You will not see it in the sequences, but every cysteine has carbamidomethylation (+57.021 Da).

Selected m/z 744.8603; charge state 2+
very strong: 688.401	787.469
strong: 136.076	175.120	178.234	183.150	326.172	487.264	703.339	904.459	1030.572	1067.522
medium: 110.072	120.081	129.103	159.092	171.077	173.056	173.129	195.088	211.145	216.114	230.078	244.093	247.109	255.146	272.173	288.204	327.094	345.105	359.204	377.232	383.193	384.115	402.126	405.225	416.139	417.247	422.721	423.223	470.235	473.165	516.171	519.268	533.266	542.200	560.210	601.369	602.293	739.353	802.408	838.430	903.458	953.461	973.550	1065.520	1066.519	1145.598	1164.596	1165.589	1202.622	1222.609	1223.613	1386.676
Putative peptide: (carb)-AGDGDGWVSLAELR
Assignment confidence: 75%
Measured neutral mass: 1487.706 Da
Peak identities: 159.092 Imm-W, 175.120 y1, 230.078 GDG internal, 288.204 y2, 345.105 GDGD internal, 417.247 y3, 516.171 b6, 601.369 y5, 688.401 y6, 787.469 y7, 973.550 y8, 1030.572 y9, 1145.598 y10, 1202.622 y11

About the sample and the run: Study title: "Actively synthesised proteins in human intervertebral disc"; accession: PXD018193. The sample analysed here came from Homo sapiens. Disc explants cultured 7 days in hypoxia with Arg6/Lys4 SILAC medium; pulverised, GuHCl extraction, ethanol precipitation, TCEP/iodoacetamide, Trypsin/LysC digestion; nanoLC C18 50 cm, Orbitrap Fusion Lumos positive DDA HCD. Recorded for this sample: material: annulus fibrosus; clinical group: adolescent idiopathic scoliosis (young, non-degenerated); treatment: ex vivo explant culture with heavy arginine and lysine in hypoxia (1% oxygen); time: 7 days; medium: arginine- and lysine-free alpha-MEM with 10% dialysed FBS, Arg6 and Lys4. Protease for the digest: trypsin. Spectra were acquired by HCD fragmentation; the instrument was Orbitrap Fusion Lumos.